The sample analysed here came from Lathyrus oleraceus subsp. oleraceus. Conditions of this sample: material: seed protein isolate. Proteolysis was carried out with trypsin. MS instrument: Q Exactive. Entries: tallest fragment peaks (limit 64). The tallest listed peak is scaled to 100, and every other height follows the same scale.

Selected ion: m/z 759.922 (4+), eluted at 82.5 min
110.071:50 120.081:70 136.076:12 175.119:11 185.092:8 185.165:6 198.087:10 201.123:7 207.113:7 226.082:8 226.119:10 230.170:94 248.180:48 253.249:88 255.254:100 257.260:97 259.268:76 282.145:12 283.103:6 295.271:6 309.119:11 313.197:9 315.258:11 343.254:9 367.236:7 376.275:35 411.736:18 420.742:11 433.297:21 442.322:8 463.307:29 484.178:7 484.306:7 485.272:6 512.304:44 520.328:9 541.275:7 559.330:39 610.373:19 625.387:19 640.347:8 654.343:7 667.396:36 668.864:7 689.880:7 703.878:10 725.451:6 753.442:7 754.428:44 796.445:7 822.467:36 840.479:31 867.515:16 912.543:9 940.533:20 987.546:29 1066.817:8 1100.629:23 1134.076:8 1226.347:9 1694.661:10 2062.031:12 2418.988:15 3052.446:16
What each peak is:
mz,ion
376.275,y1
463.307,y2
610.373,y3
667.396,y4
754.428,y5
867.515,y6
512.304,b3
625.387,b4
753.442,b5
840.479,b6
987.546,b7
1100.629,b8
822.467,b6-H2O
484.306,a3
725.451,a5
120.081,imm F
230.170,whole tag
Candidates:
1) [TMT6plex]-PGQIQSFLLSGNQNQQSILSGFSK[TMT6plex] 50%
2) [TMT6plex]-PGQLQSFLLSGNQNQQSILSGFSK[TMT6plex] 50%